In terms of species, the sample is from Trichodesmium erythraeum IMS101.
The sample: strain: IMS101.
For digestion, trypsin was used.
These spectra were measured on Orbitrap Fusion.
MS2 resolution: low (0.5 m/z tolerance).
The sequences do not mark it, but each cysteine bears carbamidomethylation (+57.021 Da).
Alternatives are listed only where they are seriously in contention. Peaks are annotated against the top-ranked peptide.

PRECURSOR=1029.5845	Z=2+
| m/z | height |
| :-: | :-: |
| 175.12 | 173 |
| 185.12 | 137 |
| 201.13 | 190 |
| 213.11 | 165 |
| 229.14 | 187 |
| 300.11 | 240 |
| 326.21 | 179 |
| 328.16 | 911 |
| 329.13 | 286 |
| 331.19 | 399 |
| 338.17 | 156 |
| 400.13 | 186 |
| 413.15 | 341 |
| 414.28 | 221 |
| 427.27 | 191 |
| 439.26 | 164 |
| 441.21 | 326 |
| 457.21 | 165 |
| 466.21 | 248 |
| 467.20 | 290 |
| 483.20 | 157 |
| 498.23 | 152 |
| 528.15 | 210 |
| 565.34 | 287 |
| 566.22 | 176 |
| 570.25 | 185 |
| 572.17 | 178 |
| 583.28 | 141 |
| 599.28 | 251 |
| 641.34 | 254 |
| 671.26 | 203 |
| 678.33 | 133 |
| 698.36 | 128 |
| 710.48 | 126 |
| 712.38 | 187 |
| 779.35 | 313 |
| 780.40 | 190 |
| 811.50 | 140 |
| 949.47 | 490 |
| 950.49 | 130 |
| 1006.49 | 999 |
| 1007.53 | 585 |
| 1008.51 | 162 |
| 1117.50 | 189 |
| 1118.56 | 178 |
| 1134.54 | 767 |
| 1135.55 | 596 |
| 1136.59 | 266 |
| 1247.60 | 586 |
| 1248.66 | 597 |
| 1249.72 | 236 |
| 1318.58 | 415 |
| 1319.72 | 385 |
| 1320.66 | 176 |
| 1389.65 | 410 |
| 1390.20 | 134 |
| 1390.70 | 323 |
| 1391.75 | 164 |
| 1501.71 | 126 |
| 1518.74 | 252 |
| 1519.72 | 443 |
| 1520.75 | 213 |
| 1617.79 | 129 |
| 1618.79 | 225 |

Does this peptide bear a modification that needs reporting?
No modification to report.

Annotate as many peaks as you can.
175.12 = y(1) | 338.17 = y(2) | 466.21 = y(3) | 565.34 = y(4) | 678.33 = y(5) | 779.35 = y(6) | 949.47 = y(8) | 1006.49 = y(9) | 1134.54 = y(10) | 1247.60 = y(11) | 1318.58 = y(12) | 1389.65 = y(13) | 1518.74 = y(14) | 1617.79 = y(15) | 213.11 = b(2) | 328.16 = b(3) | 441.21 = b(4) | 811.50 = b(8) | 1117.50 = y(10)-NH3 | 1501.71 = y(14)-NH3 | 185.12 = a(2) | 300.11 = a(3) | 413.15 = a(4) | 641.34 = a(6) | 712.38 = a(7) | 780.40 = y(6) iso1 | 950.49 = y(8) iso1 | 1007.53 = y(9) iso1 | 1135.55 = y(10) iso1 | 1319.72 = y(12) iso1

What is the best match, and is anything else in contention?
LVDIVEAALQGGLTLVQYR - confident

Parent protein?
Thiamine-phosphate synthase (thiE, Q111P4), residues 161 to 179.

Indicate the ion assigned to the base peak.
Assignment for m/z 1006.49: y(9), i.e. the last 9 residues (GGLTLVQYR), charge 1+.

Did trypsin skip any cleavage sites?
No missed sites.